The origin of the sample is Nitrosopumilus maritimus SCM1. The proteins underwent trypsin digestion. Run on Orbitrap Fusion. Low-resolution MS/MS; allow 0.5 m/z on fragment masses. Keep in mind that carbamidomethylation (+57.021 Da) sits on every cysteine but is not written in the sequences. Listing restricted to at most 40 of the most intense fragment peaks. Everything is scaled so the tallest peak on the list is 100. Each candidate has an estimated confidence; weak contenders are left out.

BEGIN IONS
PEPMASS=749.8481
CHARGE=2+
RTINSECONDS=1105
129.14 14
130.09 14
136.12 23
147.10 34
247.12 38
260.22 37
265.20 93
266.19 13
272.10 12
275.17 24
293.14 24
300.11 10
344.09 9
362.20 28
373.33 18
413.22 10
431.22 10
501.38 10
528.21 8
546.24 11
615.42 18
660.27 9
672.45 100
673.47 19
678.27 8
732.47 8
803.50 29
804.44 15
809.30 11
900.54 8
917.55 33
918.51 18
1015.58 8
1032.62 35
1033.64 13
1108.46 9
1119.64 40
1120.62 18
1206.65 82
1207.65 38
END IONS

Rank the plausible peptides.
  EYSSDNMGNQILK | almost certain, 99%

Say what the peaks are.
672.45: y6
265.20: a2
1206.65: y11
1119.64: y10
1207.65: y11 isotope
260.22: y2
1032.62: y9
147.10: y1
917.55: y8
803.50: y7
362.20: b3-H2O
293.14: b2
275.17: b2-H2O
136.12: immonium Y
673.47: y6 isotope
1120.62: y10 isotope
918.51: y8 isotope
373.33: y3
615.42: y5
804.44: y7 isotope
129.14: y1-H2O
1033.64: y9 isotope
809.30: b7-H2O
501.38: y4
1108.46: b10-H2O
1015.58: y9-NH3
678.27: b6-H2O
900.54: y8-NH3